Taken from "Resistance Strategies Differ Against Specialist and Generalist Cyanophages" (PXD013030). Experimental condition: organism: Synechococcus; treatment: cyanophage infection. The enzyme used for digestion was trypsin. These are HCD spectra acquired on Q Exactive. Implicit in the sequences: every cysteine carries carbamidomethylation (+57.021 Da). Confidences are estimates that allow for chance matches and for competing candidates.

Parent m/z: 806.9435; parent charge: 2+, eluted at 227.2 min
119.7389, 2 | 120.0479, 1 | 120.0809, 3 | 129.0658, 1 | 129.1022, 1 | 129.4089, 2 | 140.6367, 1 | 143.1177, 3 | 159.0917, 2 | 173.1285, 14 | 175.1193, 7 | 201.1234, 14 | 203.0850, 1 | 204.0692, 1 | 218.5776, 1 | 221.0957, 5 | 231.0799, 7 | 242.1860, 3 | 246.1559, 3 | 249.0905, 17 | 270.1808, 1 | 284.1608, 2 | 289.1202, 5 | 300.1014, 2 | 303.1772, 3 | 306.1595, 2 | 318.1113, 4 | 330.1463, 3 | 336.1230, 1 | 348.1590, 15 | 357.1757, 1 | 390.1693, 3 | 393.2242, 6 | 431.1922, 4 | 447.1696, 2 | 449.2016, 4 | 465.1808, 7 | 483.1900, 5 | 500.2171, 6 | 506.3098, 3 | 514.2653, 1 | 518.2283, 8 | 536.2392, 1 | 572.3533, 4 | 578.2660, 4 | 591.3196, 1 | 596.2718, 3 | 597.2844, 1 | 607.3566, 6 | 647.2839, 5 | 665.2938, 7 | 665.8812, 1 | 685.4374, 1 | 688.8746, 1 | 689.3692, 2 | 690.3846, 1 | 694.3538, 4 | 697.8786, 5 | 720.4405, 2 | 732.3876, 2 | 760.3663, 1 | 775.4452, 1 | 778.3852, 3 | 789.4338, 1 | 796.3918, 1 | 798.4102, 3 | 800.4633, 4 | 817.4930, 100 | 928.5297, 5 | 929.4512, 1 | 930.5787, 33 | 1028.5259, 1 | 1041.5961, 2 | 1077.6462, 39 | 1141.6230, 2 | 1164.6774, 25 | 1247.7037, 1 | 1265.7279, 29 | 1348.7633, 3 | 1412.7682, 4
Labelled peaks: 120.0809 [Imm-F], 173.1285 [a2], 175.1193 [y1], 201.1234 [b2], 221.0957 [M(ox)T-CO internal], 231.0799 [M(ox)T-H2O internal], 246.1559 [y2], 249.0905 [M(ox)T internal], 284.1608 [b3-CH4SO], 318.1113 [M(ox)TS-H2O internal], 330.1463 [b3-H2O], 336.1230 [M(ox)TS internal], 348.1590 [b3], 393.2242 [y3], 431.1922 [b4-H2O], 483.1900 [M(ox)TSF internal], 506.3098 [y4], 518.2283 [b5-H2O], 536.2392 [b5], 607.3566 [y5], 665.2938 [b6-H2O], 697.8786 [y12-H2O++], 720.4405 [y6], 778.3852 [b7-H2O], 796.3918 [b7], 800.4633 [y7-NH3], 817.4930 [y7], 930.5787 [y8], 1077.6462 [y9], 1164.6774 [y10], 1265.7279 [y11], 1348.7633 [y12-CH4SO], 1412.7682 [y12]
Proposed peptide: SIM(ox)TSFLPITLFAR (confidence 99%)
PTMs: oxidation on M3 | Elemental formula: C75H121N17O20S | Monoisotopic mass: 1611.8695 Da | Bond coverage: 12 of 13 | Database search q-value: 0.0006 | Specificity: one end was not made by the enzyme | Order not shown by the fragments: S1-I2